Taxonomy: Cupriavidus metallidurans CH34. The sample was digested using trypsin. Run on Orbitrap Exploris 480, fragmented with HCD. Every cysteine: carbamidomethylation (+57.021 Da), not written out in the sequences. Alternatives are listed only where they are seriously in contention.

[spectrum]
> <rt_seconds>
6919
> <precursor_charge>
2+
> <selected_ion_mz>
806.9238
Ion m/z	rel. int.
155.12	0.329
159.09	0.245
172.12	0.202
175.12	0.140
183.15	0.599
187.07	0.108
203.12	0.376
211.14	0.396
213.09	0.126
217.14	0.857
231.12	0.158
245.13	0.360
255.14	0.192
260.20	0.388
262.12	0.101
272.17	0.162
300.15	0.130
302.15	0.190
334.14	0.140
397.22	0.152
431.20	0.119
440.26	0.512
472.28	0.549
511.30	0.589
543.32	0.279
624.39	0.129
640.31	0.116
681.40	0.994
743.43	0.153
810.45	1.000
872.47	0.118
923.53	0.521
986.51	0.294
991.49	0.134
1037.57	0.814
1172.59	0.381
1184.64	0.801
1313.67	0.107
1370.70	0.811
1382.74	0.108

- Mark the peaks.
  y(2) +IK 260.20
y(4) +PD 472.28
y(5) +A 543.32
y(7) +SI 743.43
y(8) +E 872.47
y(9) +N 986.51
y(10) +W 1172.59
y(12) +PL 1382.74
b(2) +VM 231.12
a(2) 203.12
PLW internal 397.22
PLWNE internal 640.31
immonium W 159.09

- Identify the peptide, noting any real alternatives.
  VMPLWNESIAPDIK (confidence 99%)
Probably co-isolated: MLGEFNLEGIAPAPR/2 at m/z 807.92, with y(1) 175.12, b(2) 245.13, y(2) 272.17, b(3) 302.15, y(4) 440.26, y(5) 511.30, y(6) 624.39, y(7) 681.40, y(8) 810.45, y(9) 923.53, y(10) 1037.57, y(11) 1184.64, y(13) 1370.70